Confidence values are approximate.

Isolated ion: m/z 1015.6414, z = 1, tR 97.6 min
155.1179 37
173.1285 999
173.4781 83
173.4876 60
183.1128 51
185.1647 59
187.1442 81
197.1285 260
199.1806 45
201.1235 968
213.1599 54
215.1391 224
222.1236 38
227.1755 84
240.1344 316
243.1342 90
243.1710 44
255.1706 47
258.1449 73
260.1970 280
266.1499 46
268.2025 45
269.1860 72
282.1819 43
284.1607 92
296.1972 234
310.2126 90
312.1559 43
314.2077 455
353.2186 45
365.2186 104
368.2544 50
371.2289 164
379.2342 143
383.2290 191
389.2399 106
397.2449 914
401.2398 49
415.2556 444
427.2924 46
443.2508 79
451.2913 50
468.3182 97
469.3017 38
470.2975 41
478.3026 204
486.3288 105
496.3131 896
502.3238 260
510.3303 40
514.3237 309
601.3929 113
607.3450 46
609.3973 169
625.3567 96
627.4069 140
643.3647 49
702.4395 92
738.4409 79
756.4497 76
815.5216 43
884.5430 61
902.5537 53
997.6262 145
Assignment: SLLTVIEKL - very high, 99%
Modified residues: none | Molecular formula: C47H86N10O14 | Calculated monoisotopic mass: 1014.6325 Da | Precursor mass error: +1.6 ppm | Share of listed intensity explained: 78% | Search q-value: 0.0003 | Source protein: Zinc finger protein 507 (ZNF507, Q8TCN5) | Location: 586-594 | Taxon: Homo sapiens | Order taken from the database: S1-L2
Fragment ions:
  173.1285 a(2)+
  201.1235 b(2)+
  397.2449 b(4)-H2O+
  496.3131 b(5)-H2O+
  314.2077 b(3)+
  415.2556 b(4)+
  240.1344 int EK-H2O
  514.3237 b(5)+
  260.1970 y(2)+
  502.3238 y(4)+
  197.1285 int LT-H2O
  215.1391 int LT
  609.3973 b(6)-H2O+
  371.2289 y(3)-H2O+
  997.6262 parent-H2O+
  627.4069 b(6)+
  601.3929 y(5)+
  389.2399 y(3)+
  486.3288 a(5)+
  702.4395 y(6)+
  243.1342 int IE
  227.1755 int LL
  187.1442 int LT-CO
  443.2508 int TVIE
  738.4409 b(7)-H2O+
  756.4497 b(7)+
  258.1449 int EK
  884.5430 b(8)+
  185.1647 int VI-CO
  213.1599 int VI
  427.2924 int LLTV
  199.1806 int LL-CO
  815.5216 y(7)+
  470.2975 int VIEK

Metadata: Sample organism: Homo sapiens. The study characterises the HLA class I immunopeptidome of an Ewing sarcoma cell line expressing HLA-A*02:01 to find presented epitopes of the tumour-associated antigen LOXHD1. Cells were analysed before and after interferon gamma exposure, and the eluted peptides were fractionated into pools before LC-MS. Sample conditions: run type: fraction series; strain: SK-N-MC expressing HLA-A*02:01; material: cells; health: Ewing sarcoma; treatment: interferon gamma; dose: 100 IU/mL; time: 24 h; extract: HLA class I peptides (bb7.2 immunoprecipitation); fraction: 2. The peptides under study were measured in the absence of a protease digestion step. Data were collected with HCD fragmentation on Orbitrap Fusion.